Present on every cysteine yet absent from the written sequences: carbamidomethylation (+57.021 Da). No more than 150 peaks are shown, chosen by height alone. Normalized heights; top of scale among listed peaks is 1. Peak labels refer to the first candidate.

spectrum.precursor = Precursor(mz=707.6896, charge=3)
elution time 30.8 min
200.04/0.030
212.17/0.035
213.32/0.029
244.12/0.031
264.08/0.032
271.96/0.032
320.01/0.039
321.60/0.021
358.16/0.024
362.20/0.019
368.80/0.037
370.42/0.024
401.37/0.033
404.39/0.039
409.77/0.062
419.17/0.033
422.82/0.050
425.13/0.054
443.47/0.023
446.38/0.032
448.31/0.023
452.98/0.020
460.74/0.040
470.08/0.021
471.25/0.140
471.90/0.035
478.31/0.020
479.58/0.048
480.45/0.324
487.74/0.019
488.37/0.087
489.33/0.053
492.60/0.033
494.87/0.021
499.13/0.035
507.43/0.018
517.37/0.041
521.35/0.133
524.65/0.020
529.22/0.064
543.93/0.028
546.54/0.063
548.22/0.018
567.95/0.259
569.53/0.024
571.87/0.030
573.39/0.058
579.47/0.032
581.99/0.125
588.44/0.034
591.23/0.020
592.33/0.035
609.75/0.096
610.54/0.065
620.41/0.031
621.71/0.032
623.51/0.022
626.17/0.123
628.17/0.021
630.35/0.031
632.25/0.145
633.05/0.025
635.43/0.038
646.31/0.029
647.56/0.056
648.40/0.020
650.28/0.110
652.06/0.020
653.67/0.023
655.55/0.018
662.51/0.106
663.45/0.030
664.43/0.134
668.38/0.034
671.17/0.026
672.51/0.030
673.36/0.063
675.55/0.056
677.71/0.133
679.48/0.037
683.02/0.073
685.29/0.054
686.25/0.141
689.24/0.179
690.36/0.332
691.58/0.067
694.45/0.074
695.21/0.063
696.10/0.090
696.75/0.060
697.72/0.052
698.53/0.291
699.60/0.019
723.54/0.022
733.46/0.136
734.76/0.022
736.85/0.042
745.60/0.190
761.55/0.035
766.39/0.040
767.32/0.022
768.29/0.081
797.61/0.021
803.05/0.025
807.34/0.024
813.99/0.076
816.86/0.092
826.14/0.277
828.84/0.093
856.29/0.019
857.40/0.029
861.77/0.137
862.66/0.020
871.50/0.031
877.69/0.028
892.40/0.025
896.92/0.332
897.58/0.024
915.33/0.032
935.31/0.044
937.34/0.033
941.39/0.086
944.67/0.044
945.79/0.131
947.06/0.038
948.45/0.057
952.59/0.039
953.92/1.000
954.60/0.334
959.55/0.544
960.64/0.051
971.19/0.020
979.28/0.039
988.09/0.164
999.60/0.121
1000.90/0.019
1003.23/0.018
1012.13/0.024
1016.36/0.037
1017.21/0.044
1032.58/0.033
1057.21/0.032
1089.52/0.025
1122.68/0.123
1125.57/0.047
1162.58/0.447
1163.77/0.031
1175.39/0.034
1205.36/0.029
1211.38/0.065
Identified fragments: 471.25 [b5], 480.45 [y8(2+)], 581.99 [b11(2+)], 626.17 [y10(2+)], 632.25 [y5], 633.05 [y5 M+1], 685.29 [b7], 690.36 [y11(2+)], 733.46 [y6], 745.60 [b14(2+)], 768.29 [y13(2+)], 826.14 [y14(2+)], 861.77 [y15(2+)], 871.50 [b9], 896.92 [y16(2+)], 953.92 [y17(2+)], 959.55 [y8], 960.64 [y8 M+1], 988.09 [b18(2+)], 999.60 [b10], 1122.68 [y9], 1162.58 [b11], 1163.77 [b11 M+1]
First choice: TLNAADVGEKYPQ[+0.9840]TPM[+15.9949]QIK
Confidence in the match: strong, 95%
Competing matches: -
Modifications: deamidation on Q13 and oxidation on M16
Formula: C92H149N23O32S
Calculated monoisotopic mass: 2120.0460 Da
Matched intensity: 44%
Bonds covered: 13 of 18
Observed mass: 2120.047 Da

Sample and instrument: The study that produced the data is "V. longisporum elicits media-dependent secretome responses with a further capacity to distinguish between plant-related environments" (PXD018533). The biological source of the sample is Verticillium longisporum. Experimental condition: strain: Vl43; material: culture supernatant (exoproteome); medium: simulated xylem medium; time: 4 days in test medium after 4 days pre-culture. The peptides result from digestion with trypsin. MS2 spectra: CID, acquired on LTQ Orbitrap Velos. Expect fragment mass errors of up to 0.5 m/z.